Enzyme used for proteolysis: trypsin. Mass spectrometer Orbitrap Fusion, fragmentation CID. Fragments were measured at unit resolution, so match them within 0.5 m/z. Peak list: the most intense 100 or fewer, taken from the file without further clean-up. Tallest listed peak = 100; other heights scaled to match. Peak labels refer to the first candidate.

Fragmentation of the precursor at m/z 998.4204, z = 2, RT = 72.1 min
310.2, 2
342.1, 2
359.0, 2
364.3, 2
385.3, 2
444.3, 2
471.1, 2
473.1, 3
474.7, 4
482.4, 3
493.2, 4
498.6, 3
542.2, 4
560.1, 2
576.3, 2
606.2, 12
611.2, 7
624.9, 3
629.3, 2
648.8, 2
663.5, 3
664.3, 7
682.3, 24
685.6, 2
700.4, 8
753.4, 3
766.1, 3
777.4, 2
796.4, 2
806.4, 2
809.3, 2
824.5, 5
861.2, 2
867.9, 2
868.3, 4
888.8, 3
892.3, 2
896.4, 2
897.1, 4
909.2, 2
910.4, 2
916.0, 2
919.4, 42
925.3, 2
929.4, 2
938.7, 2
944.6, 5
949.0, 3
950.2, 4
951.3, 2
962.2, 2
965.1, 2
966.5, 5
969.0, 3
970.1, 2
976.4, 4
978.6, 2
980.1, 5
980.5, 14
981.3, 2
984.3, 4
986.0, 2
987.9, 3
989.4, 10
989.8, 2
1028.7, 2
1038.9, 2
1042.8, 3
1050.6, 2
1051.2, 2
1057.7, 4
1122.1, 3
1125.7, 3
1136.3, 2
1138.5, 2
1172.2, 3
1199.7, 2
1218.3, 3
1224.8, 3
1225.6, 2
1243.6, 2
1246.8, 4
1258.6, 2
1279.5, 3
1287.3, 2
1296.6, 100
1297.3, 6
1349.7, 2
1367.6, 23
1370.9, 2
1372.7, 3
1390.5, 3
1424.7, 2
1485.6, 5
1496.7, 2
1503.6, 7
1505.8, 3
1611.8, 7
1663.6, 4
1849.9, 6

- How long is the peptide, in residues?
  Residues: 18.

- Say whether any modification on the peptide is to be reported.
  Yes - carbamidomethylation on C11 and carbamidomethylation on C15.

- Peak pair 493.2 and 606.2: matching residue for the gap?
  The match is leucine or isoleucine (L/I): gap 113.0, residue mass 113.1.

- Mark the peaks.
  y4 493.2, y5 +L 606.2, y6 +F 753.4, y7 +A 824.5, y10 +QSC[+57.0215] 1199.7, y11 +P 1296.6, y12 +A 1367.6, y13 +E 1496.7, y14 +D 1611.8, y16^2 +PE 919.4, b4 385.3, b6 +DE 629.3, b7 +A 700.4, b12 1243.6, b13 +F 1390.5, b14 +L 1503.6, b15 +C[+57.0215] 1663.6, b17 +AD 1849.9, y8-H2O 966.5, y11-NH3 1279.5, y12-H2O 1349.7, b5-H2O 482.4, b6-H2O 611.2, b7-H2O 682.3, b13-H2O 1372.7, b14-H2O 1485.6, parent-H2O^2 989.4

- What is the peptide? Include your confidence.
  GTPEDEAPQSC[+57.0215]AFLC[+57.0215]ADK, 99%

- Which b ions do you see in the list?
  b4, b6, b7, b12, b13, b14, b15 and b17.

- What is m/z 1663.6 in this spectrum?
  m/z: 1663.6 | Ion: b15 | Description: the first 15 residues (GTPEDEAPQSCAFLC), charge 1+

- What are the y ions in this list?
  y4, y5, y6, y7, y10, y11, y12, y13, y14 and y16.

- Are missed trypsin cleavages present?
  None present.